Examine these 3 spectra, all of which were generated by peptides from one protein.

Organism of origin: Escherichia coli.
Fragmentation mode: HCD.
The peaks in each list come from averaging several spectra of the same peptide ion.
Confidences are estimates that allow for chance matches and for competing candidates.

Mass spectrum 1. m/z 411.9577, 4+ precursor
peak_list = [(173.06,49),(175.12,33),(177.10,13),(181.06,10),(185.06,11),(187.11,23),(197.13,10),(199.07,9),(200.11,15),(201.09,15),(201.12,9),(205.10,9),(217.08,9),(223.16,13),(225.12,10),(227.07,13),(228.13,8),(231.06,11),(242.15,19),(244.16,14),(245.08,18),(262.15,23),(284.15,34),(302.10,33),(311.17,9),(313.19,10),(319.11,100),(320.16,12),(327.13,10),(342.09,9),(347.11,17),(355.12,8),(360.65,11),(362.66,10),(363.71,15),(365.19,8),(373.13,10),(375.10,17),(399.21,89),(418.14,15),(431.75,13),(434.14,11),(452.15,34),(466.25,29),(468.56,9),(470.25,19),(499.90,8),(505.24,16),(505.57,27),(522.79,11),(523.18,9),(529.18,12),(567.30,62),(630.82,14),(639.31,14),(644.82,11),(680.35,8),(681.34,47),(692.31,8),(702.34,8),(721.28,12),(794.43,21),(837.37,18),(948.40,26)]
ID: LQDDELHINPAHSR (0.99)
Identified fragments: 399.21 (y3), 567.30 (y5), 681.34 (y6), 284.15 (y5(2+)), 175.12 (y1), 466.25 (y8(2+)), 262.15 (y2), 794.43 (y7), 242.15 (b2), 470.25 (y4), 200.11 (y3(2+)), 522.79 (y9(2+)), 644.82 (y11(2+)), 225.12 (b2-NH3), 311.17 (y8(3+)), 468.56 (y12(3+)), 702.34 (y12(2+)), 365.19 (int(HIN))

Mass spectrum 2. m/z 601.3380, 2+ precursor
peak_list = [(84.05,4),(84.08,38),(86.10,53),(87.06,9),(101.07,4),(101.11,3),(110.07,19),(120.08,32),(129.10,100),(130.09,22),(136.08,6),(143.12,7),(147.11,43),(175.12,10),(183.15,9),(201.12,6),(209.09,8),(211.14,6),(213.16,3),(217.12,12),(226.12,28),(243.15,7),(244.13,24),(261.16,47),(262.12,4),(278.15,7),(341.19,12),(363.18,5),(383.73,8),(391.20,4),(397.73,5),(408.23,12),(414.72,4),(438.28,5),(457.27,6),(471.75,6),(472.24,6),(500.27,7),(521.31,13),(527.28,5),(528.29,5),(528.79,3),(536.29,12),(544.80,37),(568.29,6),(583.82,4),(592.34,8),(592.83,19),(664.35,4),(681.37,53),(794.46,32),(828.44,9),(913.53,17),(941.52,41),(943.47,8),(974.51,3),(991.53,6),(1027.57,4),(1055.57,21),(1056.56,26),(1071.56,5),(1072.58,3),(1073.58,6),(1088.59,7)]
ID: LPARQDLFNK (0.99)
Identified fragments: 129.10 (y1-H2O), 86.10 (imm(L/I)), 681.37 (b6), 261.16 (y2), 147.11 (y1), 941.52 (b8), 84.08 (imm(K-NH3)), 544.80 (y9(2+)), 794.46 (b7), 120.08 (imm(F)), 1056.56 (b9+i), 244.13 (y2-NH3), 130.09 (y1-NH3), 1055.57 (b9), 592.83 (parent-NH3(2+)), 913.53 (a8), 521.31 (y4), 341.19 (b6(2+)), 536.29 (y9-NH3(2+)), 408.23 (y3), 87.06 (imm(N)), 183.15 (a2), 592.34 (parent-H2O(2+)), 243.15 (y2-H2O), 1088.59 (y9), 568.29 (int(PARQD)), 991.53 (y8), 211.14 (b2), 438.28 (b4), 1071.56 (y9-NH3), 397.73 (b7(2+)), 84.05 (imm(Q-NH3)), 101.07 (imm(Q)), 1027.57 (a9), 664.35 (b6-NH3), 391.20 (y3-NH3), 262.12 (int(FN)), 101.11 (imm(K)), 974.51 (y8-NH3), 1072.58 (y9-NH3+i)

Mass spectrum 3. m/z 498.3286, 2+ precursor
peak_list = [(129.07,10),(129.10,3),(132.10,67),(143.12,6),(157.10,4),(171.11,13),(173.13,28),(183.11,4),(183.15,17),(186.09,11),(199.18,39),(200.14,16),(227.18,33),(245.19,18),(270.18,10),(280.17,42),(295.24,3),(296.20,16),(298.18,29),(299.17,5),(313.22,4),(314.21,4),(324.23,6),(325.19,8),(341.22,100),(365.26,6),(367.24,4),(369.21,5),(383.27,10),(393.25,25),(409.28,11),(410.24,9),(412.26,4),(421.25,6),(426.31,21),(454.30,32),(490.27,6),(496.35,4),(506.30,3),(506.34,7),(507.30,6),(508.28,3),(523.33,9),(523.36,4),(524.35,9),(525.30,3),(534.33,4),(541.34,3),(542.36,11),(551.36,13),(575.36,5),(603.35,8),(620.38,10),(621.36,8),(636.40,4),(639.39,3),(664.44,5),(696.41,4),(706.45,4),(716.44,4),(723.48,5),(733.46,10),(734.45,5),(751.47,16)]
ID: LLNLPLSIL (0.99)
Identified fragments: 341.22 (b3), 132.10 (y1), 280.17 (int(PLS-H2O)), 199.18 (a2), 227.18 (b2), 454.30 (b4), 298.18 (int(PLS)), 426.31 (a4), 245.19 (y2), 751.47 (b7), 551.36 (b5), 542.36 (y5), 733.46 (b7-H2O), 524.35 (y5-H2O), 325.19 (int(NLP)), 324.23 (int(LPL)), 723.48 (a7), 734.45 (b7-NH3), 664.44 (b6), 534.33 (b5-NH3), 523.36 (a5), 313.22 (a3), 314.21 (y3-H2O)

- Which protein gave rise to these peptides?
  Glycerol-3-phosphate acyltransferase (plsB, P0A7A7).

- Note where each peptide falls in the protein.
  LLNLPLSIL (11-19), LPARQDLFNK (210-219), LQDDELHINPAHSR (681-694).

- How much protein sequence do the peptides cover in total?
  The sequence coverage is 33 of 807 residues, equal to 4%.